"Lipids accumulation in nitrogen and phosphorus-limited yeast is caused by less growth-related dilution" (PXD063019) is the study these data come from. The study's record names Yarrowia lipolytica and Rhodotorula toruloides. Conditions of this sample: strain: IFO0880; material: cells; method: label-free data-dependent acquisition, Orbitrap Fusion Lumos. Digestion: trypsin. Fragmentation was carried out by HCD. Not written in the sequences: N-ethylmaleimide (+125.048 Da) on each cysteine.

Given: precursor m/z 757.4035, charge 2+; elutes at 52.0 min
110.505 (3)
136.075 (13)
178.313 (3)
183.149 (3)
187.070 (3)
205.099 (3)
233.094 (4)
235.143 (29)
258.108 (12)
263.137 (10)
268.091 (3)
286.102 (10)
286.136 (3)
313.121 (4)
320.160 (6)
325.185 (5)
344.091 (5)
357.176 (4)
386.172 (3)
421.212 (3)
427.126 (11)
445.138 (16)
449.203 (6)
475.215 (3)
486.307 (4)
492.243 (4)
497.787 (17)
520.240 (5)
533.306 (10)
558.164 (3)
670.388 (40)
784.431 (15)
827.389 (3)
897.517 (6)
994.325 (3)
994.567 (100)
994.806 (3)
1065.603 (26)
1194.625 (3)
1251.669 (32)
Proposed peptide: YVGEAPLNPSPTLR
Confidence: 0.99
Competing matches: none found
Molecular formula: C68H108N18O21; Mass error: -0.8 ppm; Cleavages seen: 8 of 13; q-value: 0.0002
Marked peaks: y(4) at 486.307, y(6) at 670.388, y(7) at 784.431, y(8) at 897.517, y(9) at 994.567, y(9)(2+) at 497.787, y(10) at 1065.603, y(10)(2+) at 533.306, y(12) at 1251.669, b(2) at 263.137, b(3) at 320.160, b(4) at 449.203, b(5) at 520.240, b(8)-NH3 at 827.389, a(2) at 235.143, a(5) at 492.243, internal-GE at 187.070, internal-GEA at 258.108, internal-PLN at 325.185, internal-VGEA at 357.176, imm(Y) at 136.075